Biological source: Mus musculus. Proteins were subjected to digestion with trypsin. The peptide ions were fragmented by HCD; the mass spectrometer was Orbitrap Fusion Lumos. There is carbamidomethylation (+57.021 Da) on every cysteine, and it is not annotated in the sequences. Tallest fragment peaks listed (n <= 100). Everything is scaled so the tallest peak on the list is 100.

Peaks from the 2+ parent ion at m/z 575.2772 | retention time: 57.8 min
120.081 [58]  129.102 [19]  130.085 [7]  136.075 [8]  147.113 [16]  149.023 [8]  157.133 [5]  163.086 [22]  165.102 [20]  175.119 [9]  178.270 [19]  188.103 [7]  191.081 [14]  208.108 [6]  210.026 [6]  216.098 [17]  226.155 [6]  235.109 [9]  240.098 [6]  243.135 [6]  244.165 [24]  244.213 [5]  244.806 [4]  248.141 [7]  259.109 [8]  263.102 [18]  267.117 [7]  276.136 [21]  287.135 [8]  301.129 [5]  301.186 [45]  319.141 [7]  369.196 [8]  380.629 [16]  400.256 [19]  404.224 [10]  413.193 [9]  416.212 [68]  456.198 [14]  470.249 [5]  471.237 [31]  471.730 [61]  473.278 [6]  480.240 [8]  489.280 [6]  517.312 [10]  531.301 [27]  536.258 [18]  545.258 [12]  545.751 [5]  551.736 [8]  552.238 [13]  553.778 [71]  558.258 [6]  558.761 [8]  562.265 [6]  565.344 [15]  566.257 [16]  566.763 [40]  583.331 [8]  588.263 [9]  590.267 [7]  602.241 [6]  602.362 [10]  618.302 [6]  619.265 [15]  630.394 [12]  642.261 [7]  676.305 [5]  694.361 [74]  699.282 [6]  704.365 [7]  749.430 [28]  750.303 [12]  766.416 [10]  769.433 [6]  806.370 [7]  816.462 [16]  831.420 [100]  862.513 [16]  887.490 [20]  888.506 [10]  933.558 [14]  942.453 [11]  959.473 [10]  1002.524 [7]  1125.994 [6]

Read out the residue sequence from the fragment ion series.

Precursor: m/z 575.2772; charge: 2+; neutral mass: 1148.540 Da.

y series, reading in from the C-terminus, initial value water plus a proton (19.018):
y1 147.113: +128.095 = K
y2 244.165: +97.052 = P
y3 301.186: +57.021 = G
y4 400.256: +99.070 = V
y5 531.301: +131.045 = M
y6 694.361: +163.060 = Y
y7 831.420: +137.059 = H
y8 959.473: +128.053 = Q
Last y ion to whole peptide (MH+): 190.07 = F with the terminal +43.01

b fragments, read from the N-terminus, starting with one proton (1.007):
b1 191.081: +190.074 = F with the terminal +43.01
b2 319.141: +128.060 = Q
b3 456.198: +137.057 = H
b4 619.265: +163.067 = Y
b5 750.303: +131.038 = M

The matched sequence, (+43.01)-FQHYMVGPK, has a theoretical mass of 1148.544 Da.

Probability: 90%
Assignments:
| m/z | ion |
|---|---|
| 120.081 | F immonium |
| 129.102 | y1-H2O |
| 130.085 | y1-NH3 |
| 136.075 | Y immonium |
| 147.113 | y1 |
| 163.086 | a1 |
| 191.081 | b1 |
| 226.155 | y2-H2O |
| 244.165 | y2 |
| 301.129 | b2-H2O |
| 301.186 | y3 |
| 319.141 | b2 |
| 400.256 | y4 |
| 416.212 | y7^2 |
| 456.198 | b3 |
| 471.730 | y8-NH3^2 |
| 480.240 | y8^2 |
| 531.301 | y5 |
| 566.763 | parent-NH3^2 |
| 602.241 | b4-NH3 |
| 619.265 | b4 |
| 694.361 | y6 |
| 750.303 | b5 |
| 831.420 | y7 |
| 942.453 | y8-NH3 |
| 959.473 | y8 |